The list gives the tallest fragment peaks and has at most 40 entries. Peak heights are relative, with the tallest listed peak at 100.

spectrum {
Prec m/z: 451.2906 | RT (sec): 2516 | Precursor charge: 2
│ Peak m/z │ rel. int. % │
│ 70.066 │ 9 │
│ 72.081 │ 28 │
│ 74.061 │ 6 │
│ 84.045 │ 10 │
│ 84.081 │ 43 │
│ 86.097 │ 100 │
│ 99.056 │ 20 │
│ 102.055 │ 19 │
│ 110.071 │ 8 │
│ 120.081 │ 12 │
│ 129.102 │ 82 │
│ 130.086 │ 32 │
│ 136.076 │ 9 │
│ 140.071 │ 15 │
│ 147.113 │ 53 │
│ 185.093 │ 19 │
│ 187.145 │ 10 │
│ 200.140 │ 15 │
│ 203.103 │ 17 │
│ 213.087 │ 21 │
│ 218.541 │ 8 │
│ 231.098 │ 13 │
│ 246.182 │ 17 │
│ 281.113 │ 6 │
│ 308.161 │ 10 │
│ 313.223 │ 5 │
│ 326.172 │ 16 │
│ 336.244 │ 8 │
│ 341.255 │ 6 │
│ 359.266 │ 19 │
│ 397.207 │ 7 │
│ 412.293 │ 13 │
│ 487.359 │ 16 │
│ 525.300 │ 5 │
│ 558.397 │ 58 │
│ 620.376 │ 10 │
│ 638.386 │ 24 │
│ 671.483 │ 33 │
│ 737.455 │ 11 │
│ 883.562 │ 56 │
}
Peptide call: ETIAKLVK (99%)
Modifications: none
Calculated monoisotopic mass: 900.5644 Da
Intensity explained: 78%
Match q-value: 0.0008
From protein: Glutamine--fructose-6-phosphate aminotransferase [isomerizing] 1 (GFPT1, Q06210)
Location: 150-157
Organism: Homo sapiens
Precursor neutral mass: 900.567 Da
Assignments:
mz,ion
72.081,Imm-V
74.061,Imm-T
84.045,Imm-E-H2O
84.081,Imm-K-NH3
86.097,Imm-L/I
102.055,a1
129.102,y1-H2O
130.086,y1-NH3
147.113,y1
200.140,int. AK
203.103,a2
213.087,b2-H2O
231.098,b2
246.182,y2
313.223,int. IAK
326.172,b3-H2O
336.244,y6++
341.255,y3-H2O
359.266,y3
397.207,b4-H2O
412.293,int. AKLV
487.359,y4
525.300,b5-H2O
558.397,y5
638.386,b6-H2O
671.483,y6
737.455,b7-H2O

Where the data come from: The sample derives from Homo sapiens. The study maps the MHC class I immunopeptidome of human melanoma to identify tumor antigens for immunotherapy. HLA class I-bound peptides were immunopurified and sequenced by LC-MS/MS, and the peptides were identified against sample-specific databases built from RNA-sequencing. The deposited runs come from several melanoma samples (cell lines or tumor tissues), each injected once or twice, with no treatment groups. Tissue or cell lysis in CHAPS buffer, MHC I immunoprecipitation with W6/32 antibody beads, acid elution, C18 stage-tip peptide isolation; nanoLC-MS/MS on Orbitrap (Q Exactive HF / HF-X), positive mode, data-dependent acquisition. The workflow contained no protease digestion step.